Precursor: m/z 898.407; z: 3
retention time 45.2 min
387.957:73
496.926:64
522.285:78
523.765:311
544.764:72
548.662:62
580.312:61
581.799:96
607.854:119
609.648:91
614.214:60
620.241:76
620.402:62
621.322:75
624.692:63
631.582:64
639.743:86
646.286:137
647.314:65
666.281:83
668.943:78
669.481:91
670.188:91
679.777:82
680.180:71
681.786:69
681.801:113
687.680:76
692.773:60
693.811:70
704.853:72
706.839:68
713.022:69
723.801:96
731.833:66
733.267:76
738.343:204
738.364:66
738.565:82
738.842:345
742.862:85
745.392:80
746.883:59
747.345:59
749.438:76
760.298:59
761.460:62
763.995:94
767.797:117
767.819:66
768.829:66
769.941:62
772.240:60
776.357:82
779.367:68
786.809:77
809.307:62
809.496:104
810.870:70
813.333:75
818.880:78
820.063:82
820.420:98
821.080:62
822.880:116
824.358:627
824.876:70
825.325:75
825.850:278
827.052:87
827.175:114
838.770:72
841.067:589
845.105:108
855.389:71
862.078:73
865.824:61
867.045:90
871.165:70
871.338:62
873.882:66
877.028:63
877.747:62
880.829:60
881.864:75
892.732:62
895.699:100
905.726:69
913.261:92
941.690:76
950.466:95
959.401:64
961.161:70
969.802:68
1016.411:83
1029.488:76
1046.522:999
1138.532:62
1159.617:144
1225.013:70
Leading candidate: unknown
Precursor neutral mass: 2692.199 Da

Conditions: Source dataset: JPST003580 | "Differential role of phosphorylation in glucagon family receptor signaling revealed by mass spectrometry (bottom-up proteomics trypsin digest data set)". The sample was obtained from Homo sapiens. Experimental condition: strain: FreeStyle 293-F; material: cells; treatment: vehicle (DMSO); time: 10 min. Digestion protease: trypsin.